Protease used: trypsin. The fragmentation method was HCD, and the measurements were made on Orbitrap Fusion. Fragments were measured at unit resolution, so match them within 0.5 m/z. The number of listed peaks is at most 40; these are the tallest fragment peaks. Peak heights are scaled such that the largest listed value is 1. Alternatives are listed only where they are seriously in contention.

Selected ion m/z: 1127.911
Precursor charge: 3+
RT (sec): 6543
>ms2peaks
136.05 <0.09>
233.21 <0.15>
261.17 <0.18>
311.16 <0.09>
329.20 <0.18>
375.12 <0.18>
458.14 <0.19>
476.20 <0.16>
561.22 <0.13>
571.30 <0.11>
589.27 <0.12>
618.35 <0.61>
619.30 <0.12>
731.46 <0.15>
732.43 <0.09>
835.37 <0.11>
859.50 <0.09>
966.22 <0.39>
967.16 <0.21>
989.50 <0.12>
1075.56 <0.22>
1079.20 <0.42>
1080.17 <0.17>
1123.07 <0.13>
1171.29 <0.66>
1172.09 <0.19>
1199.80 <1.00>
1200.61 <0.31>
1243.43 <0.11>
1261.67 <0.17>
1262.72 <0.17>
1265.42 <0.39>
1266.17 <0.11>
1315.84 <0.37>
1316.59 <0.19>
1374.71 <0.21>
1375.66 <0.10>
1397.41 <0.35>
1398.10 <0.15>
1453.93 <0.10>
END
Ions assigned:
m/z 618.35: y(5)
m/z 731.46: y(6)
m/z 859.50: y(7)
m/z 1075.56: y(9)
m/z 1261.67: y(10)
m/z 1374.71: y(11)
m/z 966.22: y(16) 2+
m/z 1079.20: y(18) 2+
m/z 1123.07: y(19) 2+
m/z 1171.29: y(20) 2+
m/z 1199.80: y(21) 2+
m/z 1265.42: y(22) 2+
m/z 1315.84: y(23) 2+
m/z 1397.41: y(24) 2+
m/z 1453.93: y(25) 2+
m/z 261.17: b(2)
m/z 375.12: b(3)
m/z 476.20: b(4)
m/z 589.27: b(5)
m/z 458.14: b(4)-H2O
m/z 571.30: b(5)-H2O
m/z 835.37: b(7)-H2O
m/z 233.21: a(2)
m/z 136.05: Imm-Y
m/z 619.30: y(5) isotope
m/z 732.43: y(6) isotope
m/z 1375.66: y(11) isotope
Candidate: FLNTLYTMGPSPEPNMTILWSEKLPLNFK
Conf.: 0.99
Intensity explained: 76%
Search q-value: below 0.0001
Residues the ladder does not order: F1-L2, P12-E13, P14-I18, S21-E22, P25-K29